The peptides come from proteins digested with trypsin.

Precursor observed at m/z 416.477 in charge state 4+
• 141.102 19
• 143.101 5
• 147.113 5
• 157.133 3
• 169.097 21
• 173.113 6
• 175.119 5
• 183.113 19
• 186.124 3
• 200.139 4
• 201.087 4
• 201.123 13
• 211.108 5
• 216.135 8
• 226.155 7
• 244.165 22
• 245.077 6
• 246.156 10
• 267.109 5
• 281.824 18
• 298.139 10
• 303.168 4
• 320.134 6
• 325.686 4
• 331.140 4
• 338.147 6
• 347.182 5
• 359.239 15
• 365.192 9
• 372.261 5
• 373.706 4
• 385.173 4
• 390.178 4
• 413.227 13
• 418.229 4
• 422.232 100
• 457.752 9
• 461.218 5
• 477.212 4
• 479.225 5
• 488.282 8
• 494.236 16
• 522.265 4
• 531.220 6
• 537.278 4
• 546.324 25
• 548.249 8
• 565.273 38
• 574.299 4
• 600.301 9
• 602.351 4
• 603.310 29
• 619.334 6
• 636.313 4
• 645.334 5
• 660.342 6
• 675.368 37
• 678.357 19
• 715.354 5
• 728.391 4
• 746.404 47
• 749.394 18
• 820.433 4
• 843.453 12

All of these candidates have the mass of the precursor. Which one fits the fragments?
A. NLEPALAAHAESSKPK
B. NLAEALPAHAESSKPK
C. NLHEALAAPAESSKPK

C: NLHEALAAPAESSKPK.

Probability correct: 0.99
Peak annotations: 141.102 = AP-28 internal, 147.113 = y(1), 169.097 = AP internal, 200.139 = a(2), 201.087 = EA internal, 211.108 = b(2)-17, 216.135 = SK internal, 226.155 = y(2)-18, 244.165 = y(2), 267.109 = HE internal, 281.824 = y(8)(3+), 298.139 = PAE internal, 303.168 = SSK internal, 320.134 = HEA-18 internal, 338.147 = HEA internal, 347.182 = b(3)-18, 365.192 = b(3), 372.261 = y(3), 373.706 = y(7)(2+), 385.173 = PAES internal, 413.227 = y(8)-18(2+), 422.232 = y(8)(2+), 457.752 = y(9)(2+), 477.212 = b(4)-17, 494.236 = b(4), 537.278 = a(5), 546.324 = y(5), 548.249 = b(5)-17, 565.273 = b(5), 600.301 = PAESSK internal, 660.342 = b(6)-18, 675.368 = y(6), 678.357 = b(6), 728.391 = y(7)-18, 746.404 = y(7), 749.394 = b(7), 820.433 = b(8), 843.453 = y(8)